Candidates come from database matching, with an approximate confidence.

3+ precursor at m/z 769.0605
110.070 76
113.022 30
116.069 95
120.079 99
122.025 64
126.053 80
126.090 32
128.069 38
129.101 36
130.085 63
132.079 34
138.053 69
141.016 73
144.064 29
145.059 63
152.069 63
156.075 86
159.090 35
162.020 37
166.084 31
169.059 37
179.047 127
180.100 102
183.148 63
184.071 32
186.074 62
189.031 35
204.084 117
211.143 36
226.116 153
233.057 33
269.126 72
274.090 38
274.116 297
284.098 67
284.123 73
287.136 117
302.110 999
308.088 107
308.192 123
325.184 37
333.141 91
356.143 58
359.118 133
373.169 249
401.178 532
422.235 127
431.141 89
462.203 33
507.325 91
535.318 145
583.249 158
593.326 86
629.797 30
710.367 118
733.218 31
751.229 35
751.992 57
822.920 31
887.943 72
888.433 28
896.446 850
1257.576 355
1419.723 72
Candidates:
- DWVIPPINLPENSRGPFPQE: probable, 90%
Modified residues: none
Molecular formula: C106H157N27O31
Monoisotopic mass: 2304.1539 Da
Bonds covered: 5 of 19
Species: Homo sapiens
Order not shown by the fragments: D1-W2, P5-L9, P10-F17, P18-E20
Explained peaks: 120.079 (imm. F); 159.090 (imm. W); 183.148 (internal IP-CO); 211.143 (internal IP); 226.116 (internal PQ); 274.116 (a2); 284.098 (b2-H2O); 302.110 (b2); 308.192 (internal IPP); 325.184 (internal PIN); 356.143 (y3-NH3); 373.169 (y3); 401.178 (b3); 422.235 (internal PPIN); 535.318 (internal PPINL); 896.446 (y16^2); 1257.576 (y11)

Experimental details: Biological source: Homo sapiens. Experimental condition: material: urine; clinical group: healthy; extract: endogenous peptide fraction (ultrafiltrate); fraction: fraction 6; method: LC-MS/MS, Q Exactive. The peptide ions were fragmented by HCD.